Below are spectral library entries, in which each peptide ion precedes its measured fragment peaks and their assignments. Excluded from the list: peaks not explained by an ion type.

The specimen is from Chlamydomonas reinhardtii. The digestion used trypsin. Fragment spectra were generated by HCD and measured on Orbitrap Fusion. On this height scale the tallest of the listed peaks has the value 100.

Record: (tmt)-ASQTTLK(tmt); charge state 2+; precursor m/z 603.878
mz 216.100 int 2 id int SQ
mz 230.171 int 100 id tag ion
mz 273.213 int 27 id a1
mz 301.208 int 60 id b1
mz 360.246 int 6 id a2
mz 376.277 int 65 id y1
mz 388.241 int 29 id b2
mz 488.304 int 10 id a3
mz 489.363 int 25 id y2
mz 498.293 int 3 id b3-H2O
mz 516.301 int 31 id b3
mz 589.356 int 7 id a4
mz 590.412 int 28 id y3
mz 594.874 int 44 id parent-H2O^2
mz 617.348 int 21 id b4
mz 691.460 int 27 id y4
mz 700.388 int 4 id b5-H2O
mz 718.398 int 23 id b5
mz 803.490 int 5 id a6
mz 819.519 int 11 id y5
mz 831.482 int 20 id b6
mz 906.551 int 38 id y6
P(correct): 0.99